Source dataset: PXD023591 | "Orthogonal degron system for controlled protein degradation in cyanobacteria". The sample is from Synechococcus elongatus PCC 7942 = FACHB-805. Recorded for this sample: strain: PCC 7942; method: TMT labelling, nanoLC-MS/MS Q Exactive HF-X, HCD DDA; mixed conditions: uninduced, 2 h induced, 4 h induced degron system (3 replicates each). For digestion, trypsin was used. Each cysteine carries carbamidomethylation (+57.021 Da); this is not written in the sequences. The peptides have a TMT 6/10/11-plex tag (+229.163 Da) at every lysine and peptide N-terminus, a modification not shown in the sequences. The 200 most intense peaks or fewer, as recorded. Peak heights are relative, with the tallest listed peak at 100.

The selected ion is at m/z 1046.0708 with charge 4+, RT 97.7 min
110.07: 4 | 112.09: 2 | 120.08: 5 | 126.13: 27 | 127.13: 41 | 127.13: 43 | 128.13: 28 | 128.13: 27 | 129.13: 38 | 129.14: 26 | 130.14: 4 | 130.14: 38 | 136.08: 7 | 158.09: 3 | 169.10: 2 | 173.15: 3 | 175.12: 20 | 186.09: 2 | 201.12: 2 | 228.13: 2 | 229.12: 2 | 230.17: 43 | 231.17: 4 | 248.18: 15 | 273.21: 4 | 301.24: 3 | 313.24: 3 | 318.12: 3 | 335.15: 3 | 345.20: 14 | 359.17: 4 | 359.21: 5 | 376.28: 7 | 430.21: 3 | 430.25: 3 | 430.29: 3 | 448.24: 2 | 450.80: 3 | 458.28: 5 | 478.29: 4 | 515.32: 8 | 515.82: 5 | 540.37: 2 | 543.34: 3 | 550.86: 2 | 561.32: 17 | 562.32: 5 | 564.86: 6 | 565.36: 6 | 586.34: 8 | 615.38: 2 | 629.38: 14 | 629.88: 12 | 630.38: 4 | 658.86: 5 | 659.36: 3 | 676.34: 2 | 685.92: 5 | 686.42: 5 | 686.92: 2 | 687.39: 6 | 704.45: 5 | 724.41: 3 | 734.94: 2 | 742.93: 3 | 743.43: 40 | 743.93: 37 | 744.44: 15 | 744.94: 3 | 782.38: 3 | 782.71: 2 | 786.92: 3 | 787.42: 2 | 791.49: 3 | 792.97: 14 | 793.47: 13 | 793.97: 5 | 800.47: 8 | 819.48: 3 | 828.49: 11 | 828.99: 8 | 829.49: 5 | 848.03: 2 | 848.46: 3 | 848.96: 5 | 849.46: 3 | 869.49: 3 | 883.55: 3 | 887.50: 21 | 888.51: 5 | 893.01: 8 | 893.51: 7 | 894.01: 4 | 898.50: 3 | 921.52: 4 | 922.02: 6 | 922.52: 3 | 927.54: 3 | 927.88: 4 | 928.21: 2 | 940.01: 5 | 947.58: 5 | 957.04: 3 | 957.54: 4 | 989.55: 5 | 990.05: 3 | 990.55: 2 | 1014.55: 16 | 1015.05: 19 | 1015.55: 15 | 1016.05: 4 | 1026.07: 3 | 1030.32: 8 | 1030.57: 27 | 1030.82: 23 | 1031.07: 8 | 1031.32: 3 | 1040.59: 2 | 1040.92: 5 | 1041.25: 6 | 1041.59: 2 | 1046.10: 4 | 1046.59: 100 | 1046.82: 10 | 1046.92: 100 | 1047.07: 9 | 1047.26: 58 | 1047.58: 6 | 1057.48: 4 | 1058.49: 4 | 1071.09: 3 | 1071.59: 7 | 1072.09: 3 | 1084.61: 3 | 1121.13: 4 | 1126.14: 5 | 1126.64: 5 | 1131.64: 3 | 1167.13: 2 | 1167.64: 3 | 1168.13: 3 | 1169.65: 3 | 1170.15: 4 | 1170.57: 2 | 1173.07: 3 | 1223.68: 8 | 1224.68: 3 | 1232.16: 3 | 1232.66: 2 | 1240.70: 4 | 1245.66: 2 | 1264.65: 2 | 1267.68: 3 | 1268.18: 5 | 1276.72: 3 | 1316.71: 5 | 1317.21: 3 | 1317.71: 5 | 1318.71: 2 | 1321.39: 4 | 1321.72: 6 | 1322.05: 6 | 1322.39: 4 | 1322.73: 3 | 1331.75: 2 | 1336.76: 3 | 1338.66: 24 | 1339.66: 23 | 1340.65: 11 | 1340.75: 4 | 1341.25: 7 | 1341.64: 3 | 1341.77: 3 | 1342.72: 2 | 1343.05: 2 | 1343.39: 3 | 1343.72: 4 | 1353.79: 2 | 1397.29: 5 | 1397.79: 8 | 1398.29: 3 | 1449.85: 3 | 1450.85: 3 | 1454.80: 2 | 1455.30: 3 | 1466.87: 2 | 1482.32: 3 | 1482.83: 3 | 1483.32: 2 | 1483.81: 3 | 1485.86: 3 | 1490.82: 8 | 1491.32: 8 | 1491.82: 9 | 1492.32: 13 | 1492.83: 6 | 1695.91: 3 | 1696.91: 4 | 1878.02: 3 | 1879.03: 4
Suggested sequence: EALKEVELDVAEGADIVM[+15.9949]VKPALSYMDIICR - 99%
Elemental formula: C176[13C]12H313N40[15N]3O56S3
Error: +2.4 ppm
Explained intensity: 49%
Backbone bonds with an ion: 25 of 30
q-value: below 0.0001
Source protein: Delta-aminolevulinic acid dehydratase (hemB, P43087)
Protein positions: 232-262
Observed mass: 4180.254 Da
Annotated peaks:
reporter	127.13
tag ion	230.17
reporter	127.13
b9 2+	743.43
reporter	129.13
reporter	130.14
b9 2+ 13C	743.93
reporter	128.13
reporter	126.13
reporter	128.13
reporter	129.14
y11	1338.66
y11 13C	1339.66
y1	175.12
b15 2+ 13C	1015.05
y4	561.32
b15 2+	1014.55
b15 2+ 13C2	1015.55
b9 2+ 13C2	744.44
b10 2+	792.97
b7 2+	629.38
b10 2+ 13C	793.47
b7 2+ 13C	629.88
b11 2+	828.49
b5 2+	515.32
b11 2+ 13C	828.99
b12 2+	893.01
b16 2+ 13C	1071.59
Y immonium	136.08
b12 2+ 13C	893.51
b6 2+	564.86
b6 2+ 13C	565.36
b13 2+ 13C	922.02
b1	359.21
b10 2+ 13C2	793.97
b5 2+ 13C	515.82
y4 13C	562.32
b8 2+	685.92
b8 2+ 13C	686.42
y12 2+ 13C	848.96
b11 2+ 13C2	829.49
b12 2+ 13C2	894.01
b15 2+ 13C3	1016.05
b7 2+ 13C2	630.38
tag ion 13C	231.17
y14-CH4SO 13C	1879.03
reporter	130.14
b13 2+	921.52
y12 13C	1696.91
b14 2+ 13C	957.54
y8	1057.48
y8 13C	1058.49
b11-H2O 2+	819.48
b9 2+ 13C3	744.94
b14 2+	957.04
b2	430.25
y12	1695.91
b9	1485.86
b4 2+	450.80
y1-NH3	158.09
b3	543.34
y2-NH3	318.12
b16 2+ 13C2	1072.09
b16 2+	1071.09
y14-CH4SO	1878.02
y12 2+ 13C2	849.46
y12 2+	848.46
b13 2+ 13C2	922.52
y2	335.15
y9	1170.57
b8 2+ 13C2	686.92
R-NH3 immonium	112.09
y5	676.34
y3	448.24